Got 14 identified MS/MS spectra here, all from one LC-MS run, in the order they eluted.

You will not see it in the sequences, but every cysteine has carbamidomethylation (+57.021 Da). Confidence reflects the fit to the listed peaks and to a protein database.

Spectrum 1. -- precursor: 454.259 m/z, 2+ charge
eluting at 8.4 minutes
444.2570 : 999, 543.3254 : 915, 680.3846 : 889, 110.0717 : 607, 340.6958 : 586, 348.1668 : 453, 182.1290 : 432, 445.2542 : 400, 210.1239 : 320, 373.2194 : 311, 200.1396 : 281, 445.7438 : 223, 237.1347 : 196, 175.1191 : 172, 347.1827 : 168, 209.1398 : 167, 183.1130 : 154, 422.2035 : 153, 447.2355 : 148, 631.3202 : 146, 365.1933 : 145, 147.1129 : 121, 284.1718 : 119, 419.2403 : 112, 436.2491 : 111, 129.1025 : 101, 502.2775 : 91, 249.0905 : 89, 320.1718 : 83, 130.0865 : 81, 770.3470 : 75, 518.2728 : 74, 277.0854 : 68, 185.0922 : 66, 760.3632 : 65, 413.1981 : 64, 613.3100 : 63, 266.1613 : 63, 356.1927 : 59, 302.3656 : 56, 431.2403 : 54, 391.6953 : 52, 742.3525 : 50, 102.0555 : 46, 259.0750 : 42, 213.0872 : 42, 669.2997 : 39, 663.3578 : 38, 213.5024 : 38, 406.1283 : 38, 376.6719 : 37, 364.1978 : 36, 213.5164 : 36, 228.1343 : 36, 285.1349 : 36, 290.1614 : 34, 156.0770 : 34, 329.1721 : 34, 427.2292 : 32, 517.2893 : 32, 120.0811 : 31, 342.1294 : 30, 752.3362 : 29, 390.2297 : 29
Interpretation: QVHVAPTR
P(correct): 0.99
Other possibilities: none close
Chemical formula: C39H66N14O11; Order not shown by the fragments: P6-T7
Ions assigned:
110.0717: Imm-H
175.1191: y1
200.1396: a2
209.1398: int. VH-28
210.1239: b2-18
228.1343: b2
237.1347: int. VH
340.6958: y6(2+)
347.1827: b3-18
348.1668: b3-17
356.1927: y3-17
365.1933: b3
373.2194: y3
390.2297: y7(2+)
427.2292: y4-17
444.2570: y4
445.2542: precursor-18(2+)
445.7438: precursor-17(2+)
447.2355: b4-17
517.2893: b5-18
518.2728: b5-17
543.3254: y5
663.3578: y6-17
680.3846: y6
Looks chimeric with: M(+15.99)EEAFHK, charge 2, m/z 454.20; its peaks: y1 147.1129, b2 277.0854, y2 284.1718, b3 406.1283, y3 431.2403, y4 502.2775, y5 631.3202, y6 760.3632

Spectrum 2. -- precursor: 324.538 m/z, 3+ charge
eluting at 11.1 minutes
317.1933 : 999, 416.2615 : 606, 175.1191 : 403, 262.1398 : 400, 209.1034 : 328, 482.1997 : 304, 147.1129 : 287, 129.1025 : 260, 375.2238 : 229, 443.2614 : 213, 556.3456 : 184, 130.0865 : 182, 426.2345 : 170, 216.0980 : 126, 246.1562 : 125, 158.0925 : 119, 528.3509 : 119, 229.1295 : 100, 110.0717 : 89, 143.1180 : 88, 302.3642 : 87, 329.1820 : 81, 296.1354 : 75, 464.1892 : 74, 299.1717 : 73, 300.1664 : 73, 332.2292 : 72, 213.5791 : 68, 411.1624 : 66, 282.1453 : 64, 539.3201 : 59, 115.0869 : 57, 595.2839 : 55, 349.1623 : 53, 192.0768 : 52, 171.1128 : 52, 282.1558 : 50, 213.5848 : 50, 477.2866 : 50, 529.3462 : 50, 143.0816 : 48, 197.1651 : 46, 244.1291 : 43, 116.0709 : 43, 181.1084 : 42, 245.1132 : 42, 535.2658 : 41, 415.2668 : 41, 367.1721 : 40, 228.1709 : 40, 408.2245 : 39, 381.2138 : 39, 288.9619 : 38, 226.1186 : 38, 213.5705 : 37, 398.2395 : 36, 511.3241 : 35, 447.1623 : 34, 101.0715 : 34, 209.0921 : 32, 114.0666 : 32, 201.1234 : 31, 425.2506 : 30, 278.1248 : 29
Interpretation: KVSQIVAAR
P(correct): 0.99
Other possibilities: none close
Chemical formula: C42H78N14O12; Order not shown by the fragments: K1-V2, S3-Q4
Ions assigned:
101.0715: Imm-Q
115.0869: int. AA-28
143.0816: int. AA
143.1180: int. VA-28
158.0925: y1-17
171.1128: int. VA
175.1191: y1
216.0980: int. SQ
228.1709: b2
229.1295: y2-17
246.1562: y2
300.1664: y3-17
317.1933: y3
329.1820: int. SQI
415.2668: a4
416.2615: y4
425.2506: b4-18
426.2345: b4-17
443.2614: b4
528.3509: a5
529.3462: y5
539.3201: b5-17
556.3456: b5
Looks chimeric with: AHSADIIDK, charge 3, m/z 323.84; its peaks: y1 147.1129, b2 209.1034, y2 262.1398, b3 296.1354, b4 367.1721, y3 375.2238, b5 482.1997, b6 595.2839

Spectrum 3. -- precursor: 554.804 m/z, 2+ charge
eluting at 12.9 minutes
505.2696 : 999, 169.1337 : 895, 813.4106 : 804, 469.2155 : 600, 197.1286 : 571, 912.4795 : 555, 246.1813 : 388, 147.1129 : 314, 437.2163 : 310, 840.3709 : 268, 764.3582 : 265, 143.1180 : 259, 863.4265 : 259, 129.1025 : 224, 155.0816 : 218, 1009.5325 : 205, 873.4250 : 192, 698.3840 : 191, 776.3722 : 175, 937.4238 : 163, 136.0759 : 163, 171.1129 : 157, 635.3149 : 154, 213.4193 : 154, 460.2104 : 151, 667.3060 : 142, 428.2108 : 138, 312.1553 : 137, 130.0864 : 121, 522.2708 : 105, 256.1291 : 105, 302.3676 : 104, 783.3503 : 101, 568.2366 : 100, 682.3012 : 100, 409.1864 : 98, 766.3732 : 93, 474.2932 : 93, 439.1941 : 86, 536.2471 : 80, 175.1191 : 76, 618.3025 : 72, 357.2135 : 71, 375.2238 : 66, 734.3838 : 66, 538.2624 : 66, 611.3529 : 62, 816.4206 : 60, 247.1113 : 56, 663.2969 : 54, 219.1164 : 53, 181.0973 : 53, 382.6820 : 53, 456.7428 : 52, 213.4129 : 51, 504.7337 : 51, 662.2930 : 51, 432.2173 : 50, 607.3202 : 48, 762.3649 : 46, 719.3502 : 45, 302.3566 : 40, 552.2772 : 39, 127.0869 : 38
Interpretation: VPVDSHVEVK
P(correct): 0.99
Other possibilities: none close
Chemical formula: C49H81N13O16; Order not shown by the fragments: none
Ions assigned:
129.1025: y1-18
130.0864: y1-17
147.1129: y1
169.1337: a2
197.1286: b2
246.1813: y2
312.1553: int. PVD
357.2135: y3-18
375.2238: y3
432.2173: b8(2+)
439.1941: int. VDSH
456.7428: y8(2+)
474.2932: y4
505.2696: y9(2+)
536.2471: int. PVDSH
607.3202: a6
611.3529: y5
635.3149: b6
698.3840: y6
734.3838: b7
813.4106: y7
863.4265: b8
912.4795: y8
1009.5325: y9

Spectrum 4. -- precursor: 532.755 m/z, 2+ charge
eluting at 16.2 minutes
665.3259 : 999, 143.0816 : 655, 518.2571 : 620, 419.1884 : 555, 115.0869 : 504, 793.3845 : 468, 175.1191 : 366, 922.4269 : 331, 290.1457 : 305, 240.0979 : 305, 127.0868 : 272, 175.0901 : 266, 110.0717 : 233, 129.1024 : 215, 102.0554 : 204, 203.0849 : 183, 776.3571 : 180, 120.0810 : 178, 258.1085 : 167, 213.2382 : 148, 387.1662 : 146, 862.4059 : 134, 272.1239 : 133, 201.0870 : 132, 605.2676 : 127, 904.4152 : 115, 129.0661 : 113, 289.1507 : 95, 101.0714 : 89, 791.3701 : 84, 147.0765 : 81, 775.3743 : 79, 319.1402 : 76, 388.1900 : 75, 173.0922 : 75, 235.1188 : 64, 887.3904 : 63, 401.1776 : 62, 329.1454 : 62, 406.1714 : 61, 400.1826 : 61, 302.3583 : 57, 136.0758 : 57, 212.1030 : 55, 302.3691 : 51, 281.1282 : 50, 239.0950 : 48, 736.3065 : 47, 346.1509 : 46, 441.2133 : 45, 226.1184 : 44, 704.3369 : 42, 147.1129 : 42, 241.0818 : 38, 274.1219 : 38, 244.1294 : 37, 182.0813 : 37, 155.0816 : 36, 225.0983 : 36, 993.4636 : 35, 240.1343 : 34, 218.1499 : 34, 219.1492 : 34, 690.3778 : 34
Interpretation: AAEQFVEDR
P(correct): 0.99
Other possibilities: none close
Chemical formula: C45H69N13O17; Order not shown by the fragments: none
Ions assigned:
101.0714: Imm-Q
102.0554: Imm-E
115.0869: a2
120.0810: Imm-F
143.0816: b2
173.0922: int. AE-28
175.1191: y1
201.0870: int. AE
240.0979: int. EQ-18
244.1294: a3
258.1085: int. EQ
272.1239: b3
290.1457: y2
329.1454: int. AEQ
388.1900: y6-18(2+)
400.1826: b4
401.1776: y3-18
419.1884: y3
518.2571: y4
665.3259: y5
776.3571: y6-17
793.3845: y6
904.4152: y7-18
922.4269: y7
993.4636: y8

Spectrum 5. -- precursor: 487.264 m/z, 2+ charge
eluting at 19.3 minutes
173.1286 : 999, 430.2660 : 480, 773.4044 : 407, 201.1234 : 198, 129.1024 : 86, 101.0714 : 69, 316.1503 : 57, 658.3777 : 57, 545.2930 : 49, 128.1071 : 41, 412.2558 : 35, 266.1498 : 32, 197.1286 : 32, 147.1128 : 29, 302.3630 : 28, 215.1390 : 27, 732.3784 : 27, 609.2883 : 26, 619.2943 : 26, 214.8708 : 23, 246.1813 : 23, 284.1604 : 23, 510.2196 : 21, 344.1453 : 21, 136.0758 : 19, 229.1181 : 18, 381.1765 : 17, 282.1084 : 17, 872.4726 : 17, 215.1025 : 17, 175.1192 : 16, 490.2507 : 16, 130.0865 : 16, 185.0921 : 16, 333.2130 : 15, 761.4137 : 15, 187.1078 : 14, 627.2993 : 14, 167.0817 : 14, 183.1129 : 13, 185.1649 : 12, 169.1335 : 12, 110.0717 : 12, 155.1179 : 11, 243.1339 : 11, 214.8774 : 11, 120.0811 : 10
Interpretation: TVDIDPSVK
P(correct): 0.99
Other possibilities: none close
Chemical formula: C42H72N10O16; Order not shown by the fragments: none
Ions assigned:
129.1024: y1-18
130.0865: y1-17
147.1128: y1
167.0817: int. PS-18
173.1286: a2
183.1129: b2-18
185.0921: int. PS
187.1078: int. SV
201.1234: b2
215.1025: int. VD
229.1181: int. DI
246.1813: y2
266.1498: int. PSV-18
284.1604: int. PSV
316.1503: b3
333.2130: y3
344.1453: int. DID
412.2558: y4-18
430.2660: y4
545.2930: y5
658.3777: y6
773.4044: y7
872.4726: y8

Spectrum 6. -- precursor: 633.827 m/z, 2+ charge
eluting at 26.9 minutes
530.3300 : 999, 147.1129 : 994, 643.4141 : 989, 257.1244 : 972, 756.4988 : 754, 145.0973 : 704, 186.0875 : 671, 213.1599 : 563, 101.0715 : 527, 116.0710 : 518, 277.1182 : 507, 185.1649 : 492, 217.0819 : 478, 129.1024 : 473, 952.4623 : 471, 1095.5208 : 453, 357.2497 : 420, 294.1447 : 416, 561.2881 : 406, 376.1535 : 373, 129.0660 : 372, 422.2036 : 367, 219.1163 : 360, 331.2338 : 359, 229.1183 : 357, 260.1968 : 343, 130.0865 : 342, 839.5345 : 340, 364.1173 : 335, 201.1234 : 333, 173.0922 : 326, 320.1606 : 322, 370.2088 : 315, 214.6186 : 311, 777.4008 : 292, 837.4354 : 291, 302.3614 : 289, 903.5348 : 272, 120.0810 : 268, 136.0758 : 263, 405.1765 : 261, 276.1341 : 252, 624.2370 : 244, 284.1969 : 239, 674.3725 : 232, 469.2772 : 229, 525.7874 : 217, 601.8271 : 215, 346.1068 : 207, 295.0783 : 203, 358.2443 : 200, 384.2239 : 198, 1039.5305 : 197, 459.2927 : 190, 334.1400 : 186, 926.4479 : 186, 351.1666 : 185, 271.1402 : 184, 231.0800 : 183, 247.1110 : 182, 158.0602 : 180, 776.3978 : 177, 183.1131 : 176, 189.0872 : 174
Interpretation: TDM(+15.99)M(+15.99)LIAQAIK
P(correct): 0.99
Other possibilities: none close
Chemical formula: C53H95N13O18S2; Order not shown by the fragments: T1-D2
Ions assigned:
101.0715: Imm-Q
129.1024: y1-18
130.0865: y1-17
147.1129: y1
189.0872: a2
217.0819: b2
260.1968: y2
271.1402: int. AQA
331.2338: y3
346.1068: b3-18
364.1173: b3
384.2239: int. IAQA
459.2927: y4
525.7874: y9(2+)
530.3300: y5
601.8271: precursor-64(2+)
624.2370: b5
643.4141: y6
756.4988: y7
839.5345: y8-64
903.5348: y8

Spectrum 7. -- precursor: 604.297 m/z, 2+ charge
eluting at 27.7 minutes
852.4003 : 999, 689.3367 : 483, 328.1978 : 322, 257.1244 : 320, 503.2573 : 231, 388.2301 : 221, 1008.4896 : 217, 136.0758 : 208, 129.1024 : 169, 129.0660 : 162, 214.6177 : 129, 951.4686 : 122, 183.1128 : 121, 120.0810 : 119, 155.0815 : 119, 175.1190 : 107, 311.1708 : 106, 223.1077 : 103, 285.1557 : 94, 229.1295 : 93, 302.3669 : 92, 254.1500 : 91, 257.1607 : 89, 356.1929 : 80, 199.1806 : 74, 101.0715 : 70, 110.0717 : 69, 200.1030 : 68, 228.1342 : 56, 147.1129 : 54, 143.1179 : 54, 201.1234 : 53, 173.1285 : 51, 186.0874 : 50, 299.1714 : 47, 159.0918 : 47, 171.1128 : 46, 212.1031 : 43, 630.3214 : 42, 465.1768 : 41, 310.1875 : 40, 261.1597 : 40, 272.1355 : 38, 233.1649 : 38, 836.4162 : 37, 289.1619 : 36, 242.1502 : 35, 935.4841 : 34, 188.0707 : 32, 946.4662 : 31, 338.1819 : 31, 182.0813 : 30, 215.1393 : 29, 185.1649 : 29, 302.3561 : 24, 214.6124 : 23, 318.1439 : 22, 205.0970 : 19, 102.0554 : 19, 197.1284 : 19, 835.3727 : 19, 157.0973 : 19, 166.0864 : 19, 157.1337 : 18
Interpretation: AGAGVYWDVNR
P(correct): 0.99
Other possibilities: none close
Chemical formula: C54H78N16O16; Order not shown by the fragments: A1-G2
Ions assigned:
101.0715: a2
129.0660: b2
129.1024: int. GV-28
136.0758: Imm-Y
157.0973: int. GV
159.0918: Imm-W
175.1190: y1
186.0874: int. GAG
200.1030: b3
228.1342: int. AGV
229.1295: a4
257.1244: b4
272.1355: y2-17
285.1557: int. GAGV
289.1619: y2
328.1978: a5
338.1819: b5-18
356.1929: b5
388.2301: y3
465.1768: int. YWD
503.2573: y4
689.3367: y5
835.3727: y6-17
852.4003: y6
951.4686: y7
1008.4896: y8

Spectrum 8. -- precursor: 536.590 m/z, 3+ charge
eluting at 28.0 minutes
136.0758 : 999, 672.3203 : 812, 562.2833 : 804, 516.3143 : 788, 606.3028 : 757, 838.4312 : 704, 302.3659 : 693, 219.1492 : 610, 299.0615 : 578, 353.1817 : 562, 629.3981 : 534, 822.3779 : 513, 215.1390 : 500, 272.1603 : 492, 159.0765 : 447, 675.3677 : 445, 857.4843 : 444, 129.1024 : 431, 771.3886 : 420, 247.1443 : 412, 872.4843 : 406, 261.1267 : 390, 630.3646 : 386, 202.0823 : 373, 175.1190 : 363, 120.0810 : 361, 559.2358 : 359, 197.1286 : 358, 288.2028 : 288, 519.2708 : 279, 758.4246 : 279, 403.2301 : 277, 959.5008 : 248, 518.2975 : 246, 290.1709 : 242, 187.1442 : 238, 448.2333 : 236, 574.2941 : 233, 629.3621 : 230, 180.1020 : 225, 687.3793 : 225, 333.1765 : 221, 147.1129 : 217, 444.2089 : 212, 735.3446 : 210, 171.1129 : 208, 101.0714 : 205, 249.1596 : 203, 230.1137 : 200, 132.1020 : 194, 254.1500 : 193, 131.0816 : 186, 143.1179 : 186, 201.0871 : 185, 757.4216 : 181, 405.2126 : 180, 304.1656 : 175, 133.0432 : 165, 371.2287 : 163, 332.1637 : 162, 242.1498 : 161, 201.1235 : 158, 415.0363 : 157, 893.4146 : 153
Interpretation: ELQLCAASESACIR
P(correct): 0.99
Other possibilities: none close
Chemical formula: C64H110N20O24S2; Order not shown by the fragments: E1-A6
Ions assigned:
101.0714: Imm-Q
133.0432: Imm-C(cam)
175.1190: y1
215.1390: a2
288.2028: y2
353.1817: b3-18
448.2333: y3
519.2708: y4
606.3028: y5
735.3446: y6
822.3779: y7
893.4146: y8

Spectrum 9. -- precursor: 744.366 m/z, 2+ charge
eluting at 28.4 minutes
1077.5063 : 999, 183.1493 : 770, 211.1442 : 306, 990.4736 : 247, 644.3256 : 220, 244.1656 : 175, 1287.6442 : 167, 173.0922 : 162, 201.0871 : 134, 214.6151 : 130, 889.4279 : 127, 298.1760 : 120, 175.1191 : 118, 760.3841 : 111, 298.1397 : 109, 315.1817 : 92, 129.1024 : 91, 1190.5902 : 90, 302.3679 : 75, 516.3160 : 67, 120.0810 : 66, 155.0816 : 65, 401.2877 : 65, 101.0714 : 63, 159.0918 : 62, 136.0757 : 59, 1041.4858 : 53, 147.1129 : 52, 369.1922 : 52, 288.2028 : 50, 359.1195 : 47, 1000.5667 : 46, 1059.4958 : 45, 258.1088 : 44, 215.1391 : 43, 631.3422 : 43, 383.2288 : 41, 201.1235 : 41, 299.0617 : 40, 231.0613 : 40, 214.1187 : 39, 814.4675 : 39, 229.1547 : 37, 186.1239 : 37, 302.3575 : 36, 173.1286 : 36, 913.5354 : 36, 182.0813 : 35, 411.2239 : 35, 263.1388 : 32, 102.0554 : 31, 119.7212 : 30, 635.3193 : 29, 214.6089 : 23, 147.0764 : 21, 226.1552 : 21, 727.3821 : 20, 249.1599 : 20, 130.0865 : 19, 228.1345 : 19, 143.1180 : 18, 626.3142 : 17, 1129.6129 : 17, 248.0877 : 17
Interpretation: DDQESVNIETIPK
P(correct): 0.90
Other possibilities: none close
Chemical formula: C62H102N16O26; Order not shown by the fragments: N7-I11
Ions assigned:
101.0714: Imm-Q
102.0554: Imm-E
129.1024: y1-18
130.0865: y1-17
147.1129: y1
226.1552: y2-18
231.0613: b2
244.1656: y2
359.1195: b3
814.4675: y7
913.5354: y8
1000.5667: y9
1129.6129: y10

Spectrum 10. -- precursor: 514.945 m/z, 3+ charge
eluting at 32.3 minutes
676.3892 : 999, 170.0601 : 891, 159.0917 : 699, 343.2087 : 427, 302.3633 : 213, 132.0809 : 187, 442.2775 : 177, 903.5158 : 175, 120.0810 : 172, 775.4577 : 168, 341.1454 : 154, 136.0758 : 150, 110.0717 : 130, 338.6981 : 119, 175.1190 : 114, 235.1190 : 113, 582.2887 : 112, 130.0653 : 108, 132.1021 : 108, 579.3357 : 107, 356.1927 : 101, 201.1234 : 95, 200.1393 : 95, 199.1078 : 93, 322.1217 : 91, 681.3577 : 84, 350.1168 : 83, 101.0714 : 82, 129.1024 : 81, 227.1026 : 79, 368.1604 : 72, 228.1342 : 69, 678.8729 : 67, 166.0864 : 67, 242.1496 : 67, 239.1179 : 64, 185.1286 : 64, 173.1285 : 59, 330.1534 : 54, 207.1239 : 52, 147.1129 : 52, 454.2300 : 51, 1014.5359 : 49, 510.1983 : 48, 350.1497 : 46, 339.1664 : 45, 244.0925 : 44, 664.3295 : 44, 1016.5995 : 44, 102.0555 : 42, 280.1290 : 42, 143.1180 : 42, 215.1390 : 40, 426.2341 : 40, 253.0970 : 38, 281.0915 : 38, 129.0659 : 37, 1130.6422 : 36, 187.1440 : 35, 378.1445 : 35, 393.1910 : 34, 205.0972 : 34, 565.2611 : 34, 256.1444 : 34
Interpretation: WPENLQVPHVPAR
P(correct): 0.99
Other possibilities: none close
Chemical formula: C71H107N21O18; Order not shown by the fragments: P2-E3, P11-A12
Ions assigned:
101.0714: Imm-Q
102.0555: Imm-E
110.0717: Imm-H
159.0917: Imm-W
175.1190: y1
199.1078: int. PE-28
200.1393: int. NL-28
207.1239: int. PH-28
227.1026: int. PE
228.1342: int. NL
235.1190: int. PH
242.1496: int. LQ
244.0925: int. EN
256.1444: a2
338.6981: y6(2+)
341.1454: int. PEN
343.2087: y3
356.1927: int. NLQ
442.2775: y4
454.2300: int. PENL
510.1983: b4-17
579.3357: y5
582.2887: int. PENLQ
676.3892: y6
678.8729: y12(2+)
681.3577: int. PENLQV
775.4577: y7
903.5158: y8
1016.5995: y9
1130.6422: y10

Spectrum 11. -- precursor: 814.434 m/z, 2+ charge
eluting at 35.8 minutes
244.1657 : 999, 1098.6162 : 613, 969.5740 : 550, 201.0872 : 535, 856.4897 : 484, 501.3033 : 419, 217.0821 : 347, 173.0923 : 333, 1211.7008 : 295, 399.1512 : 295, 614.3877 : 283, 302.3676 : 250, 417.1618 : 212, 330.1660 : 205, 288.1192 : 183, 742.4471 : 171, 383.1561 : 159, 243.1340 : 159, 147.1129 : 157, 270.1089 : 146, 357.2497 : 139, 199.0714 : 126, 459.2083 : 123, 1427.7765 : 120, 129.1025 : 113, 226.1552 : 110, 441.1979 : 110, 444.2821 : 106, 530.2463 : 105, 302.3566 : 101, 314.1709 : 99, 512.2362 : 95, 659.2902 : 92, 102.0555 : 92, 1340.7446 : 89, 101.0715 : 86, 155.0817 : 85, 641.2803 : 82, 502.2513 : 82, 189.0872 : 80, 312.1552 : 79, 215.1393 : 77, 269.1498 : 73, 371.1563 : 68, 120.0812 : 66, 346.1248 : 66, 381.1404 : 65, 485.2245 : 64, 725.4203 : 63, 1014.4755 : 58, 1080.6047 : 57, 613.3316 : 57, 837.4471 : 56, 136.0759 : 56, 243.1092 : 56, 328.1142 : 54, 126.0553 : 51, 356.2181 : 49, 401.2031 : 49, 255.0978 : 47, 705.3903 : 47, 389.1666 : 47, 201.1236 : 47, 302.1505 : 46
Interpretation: AESELELNQLGSLPK
P(correct): 0.99
Other possibilities: none close
Chemical formula: C70H118N18O26; Order not shown by the fragments: A1-E2
Ions assigned:
101.0715: Imm-Q
102.0555: Imm-E
129.1025: y1-18
147.1129: y1
173.0923: a2
189.0872: int. ES-28
199.0714: int. ES-18
201.0872: b2
201.1236: int. SL
215.1393: int. EL-28
217.0821: int. ES
226.1552: y2-18
243.1092: int. NQ
243.1340: int. EL
244.1657: y2
270.1089: b3-18
288.1192: b3
312.1552: int. SEL-18
328.1142: int. ESE-18
330.1660: int. SEL
346.1248: int. ESE
356.2181: int. LEL
357.2497: y3
389.1666: a4
399.1512: b4-18
417.1618: b4
444.2821: y4
459.2083: int. ESEL
501.3033: y5
502.2513: a5
512.2362: b5-18
530.2463: b5
614.3877: y6
641.2803: b6-18
659.2902: b6
705.3903: y13-18(2+)
725.4203: y7-17
742.4471: y7
856.4897: y8
969.5740: y9
1014.4755: b9
1080.6047: y10-18
1098.6162: y10
1211.7008: y11
1340.7446: y12
1427.7765: y13

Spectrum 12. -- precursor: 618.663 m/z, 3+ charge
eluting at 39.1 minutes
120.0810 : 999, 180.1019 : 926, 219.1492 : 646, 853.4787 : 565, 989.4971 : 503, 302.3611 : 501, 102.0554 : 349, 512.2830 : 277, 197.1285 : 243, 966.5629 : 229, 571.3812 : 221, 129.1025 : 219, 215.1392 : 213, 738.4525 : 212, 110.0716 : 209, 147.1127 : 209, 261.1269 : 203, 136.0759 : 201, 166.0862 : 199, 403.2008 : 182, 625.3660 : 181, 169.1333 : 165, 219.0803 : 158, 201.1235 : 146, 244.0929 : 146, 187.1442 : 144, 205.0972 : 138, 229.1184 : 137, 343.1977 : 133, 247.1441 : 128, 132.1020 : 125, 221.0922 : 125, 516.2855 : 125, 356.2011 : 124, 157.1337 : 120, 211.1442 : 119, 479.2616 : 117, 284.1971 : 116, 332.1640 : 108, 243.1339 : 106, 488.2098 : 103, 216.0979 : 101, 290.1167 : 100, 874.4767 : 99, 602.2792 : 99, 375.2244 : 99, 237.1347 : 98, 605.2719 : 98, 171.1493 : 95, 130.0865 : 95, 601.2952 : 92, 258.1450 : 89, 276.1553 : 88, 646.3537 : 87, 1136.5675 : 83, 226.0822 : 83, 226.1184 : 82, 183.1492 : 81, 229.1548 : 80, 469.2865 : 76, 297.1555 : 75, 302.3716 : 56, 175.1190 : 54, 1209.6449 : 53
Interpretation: LM(+15.99)AAIENEIDLLHVEK
P(correct): 0.99
Other possibilities: none close
Chemical formula: C81H136N20O27S; Order not shown by the fragments: L1-M2, N7-E8
Ions assigned:
102.0554: Imm-E
110.0716: Imm-H
129.1025: y1-18
130.0865: y1-17
147.1127: y1
197.1285: b2-64
258.1450: y2-18
261.1269: b2
276.1553: y2
290.1167: int. M(+15.99)AA
332.1640: b3
375.2244: y3
403.2008: b4
479.2616: int. DLLH
512.2830: y4
516.2855: b5
625.3660: y5
738.4525: y6
853.4787: y7
966.5629: y8
1209.6449: y10

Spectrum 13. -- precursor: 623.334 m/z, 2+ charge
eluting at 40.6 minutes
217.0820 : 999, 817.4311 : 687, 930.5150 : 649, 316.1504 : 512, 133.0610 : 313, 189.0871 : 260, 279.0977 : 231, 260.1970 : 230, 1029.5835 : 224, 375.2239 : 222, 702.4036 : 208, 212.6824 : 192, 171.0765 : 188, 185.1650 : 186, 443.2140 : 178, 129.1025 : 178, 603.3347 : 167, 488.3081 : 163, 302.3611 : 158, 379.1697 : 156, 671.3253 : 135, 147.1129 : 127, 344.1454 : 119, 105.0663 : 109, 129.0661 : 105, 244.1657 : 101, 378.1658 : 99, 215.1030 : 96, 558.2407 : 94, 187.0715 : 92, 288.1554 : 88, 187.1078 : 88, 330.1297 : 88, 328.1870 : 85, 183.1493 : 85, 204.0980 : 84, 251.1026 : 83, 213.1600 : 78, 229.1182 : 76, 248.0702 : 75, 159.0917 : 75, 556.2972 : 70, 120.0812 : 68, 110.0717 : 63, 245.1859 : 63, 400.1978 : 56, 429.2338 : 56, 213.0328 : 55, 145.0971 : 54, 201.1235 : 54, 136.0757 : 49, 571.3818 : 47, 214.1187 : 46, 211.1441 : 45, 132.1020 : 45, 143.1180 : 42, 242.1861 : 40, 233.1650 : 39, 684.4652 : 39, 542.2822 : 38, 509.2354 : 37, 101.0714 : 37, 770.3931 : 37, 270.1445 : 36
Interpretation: TDVLDVDIDLK
P(correct): 0.99
Other possibilities: none close
Chemical formula: C54H92N12O21; Order not shown by the fragments: T1-D2
Ions assigned:
129.1025: y1-18
147.1129: y1
185.1650: int. VL-28
187.1078: int. DV-28
189.0871: a2
201.1235: int. LD-28
213.1600: int. VL
215.1030: int. DV
217.0820: b2
229.1182: int. LD
242.1861: y2-18
260.1970: y2
288.1554: a3
316.1504: b3
328.1870: int. DVL
330.1297: int. DVD
344.1454: int. DID
375.2239: y3
429.2338: b4
443.2140: int. DVLD
488.3081: y4
603.3347: y5
702.4036: y6
817.4311: y7
930.5150: y8
1029.5835: y9

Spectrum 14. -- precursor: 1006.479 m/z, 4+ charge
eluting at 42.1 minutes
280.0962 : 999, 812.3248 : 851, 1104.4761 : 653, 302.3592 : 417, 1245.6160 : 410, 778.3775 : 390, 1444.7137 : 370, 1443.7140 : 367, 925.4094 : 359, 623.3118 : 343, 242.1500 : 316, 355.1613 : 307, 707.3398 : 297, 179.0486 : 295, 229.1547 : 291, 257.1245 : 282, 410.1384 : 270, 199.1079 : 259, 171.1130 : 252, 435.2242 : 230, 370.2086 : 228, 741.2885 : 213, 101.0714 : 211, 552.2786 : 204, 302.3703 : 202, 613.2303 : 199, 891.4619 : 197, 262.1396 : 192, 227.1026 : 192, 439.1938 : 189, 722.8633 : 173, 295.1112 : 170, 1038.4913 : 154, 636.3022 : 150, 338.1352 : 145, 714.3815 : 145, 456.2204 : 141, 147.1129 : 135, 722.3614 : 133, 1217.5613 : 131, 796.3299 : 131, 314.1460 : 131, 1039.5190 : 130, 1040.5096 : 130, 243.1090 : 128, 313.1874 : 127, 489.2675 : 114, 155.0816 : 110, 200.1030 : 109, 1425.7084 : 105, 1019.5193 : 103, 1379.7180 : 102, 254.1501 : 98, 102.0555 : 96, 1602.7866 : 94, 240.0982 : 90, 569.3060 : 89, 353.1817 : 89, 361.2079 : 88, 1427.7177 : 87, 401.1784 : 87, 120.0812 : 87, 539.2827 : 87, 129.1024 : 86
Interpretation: QPEMQQALIQQLQNSQGQSNQAEPTPEQIAAM(+15.99)QVDK
P(correct): 0.90
Other possibilities: none close
Chemical formula: C166H272N50O62S2; Order not shown by the fragments: Q1-E3, M4-I9, Q10-E23, P24-T25, P26-E27
Ions assigned:
101.0714: a1
102.0555: Imm-E
129.1024: y1-18
147.1129: y1
262.1396: y2
313.1874: int. QAL
314.1460: int. QGQ
338.1352: b3-17
355.1613: b3
361.2079: y3
370.2086: int. IQQ
401.1784: int. SQGQ
489.2675: y4
539.2827: int. PEQIA
623.3118: y11(2+)
636.3022: y5
707.3398: y6
714.3815: y7-64
722.3614: y13(2+)
722.8633: y13(2+) iso1
778.3775: y7
796.3299: b7-17
891.4619: y8
1019.5193: y9
1039.5190: b9
1245.6160: y11
1379.7180: y13-64
1425.7084: y13-18
1443.7140: y13
1444.7137: y13 iso1

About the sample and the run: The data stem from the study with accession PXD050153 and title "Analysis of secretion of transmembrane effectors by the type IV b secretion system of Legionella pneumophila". Sampled organism(s): Legionella pneumophila. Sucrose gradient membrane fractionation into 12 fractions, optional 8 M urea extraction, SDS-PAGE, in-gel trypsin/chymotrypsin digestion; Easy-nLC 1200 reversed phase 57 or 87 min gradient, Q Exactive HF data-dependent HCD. The protein sample was treated with trypsin for digestion. How were the ions fragmented? By HCD.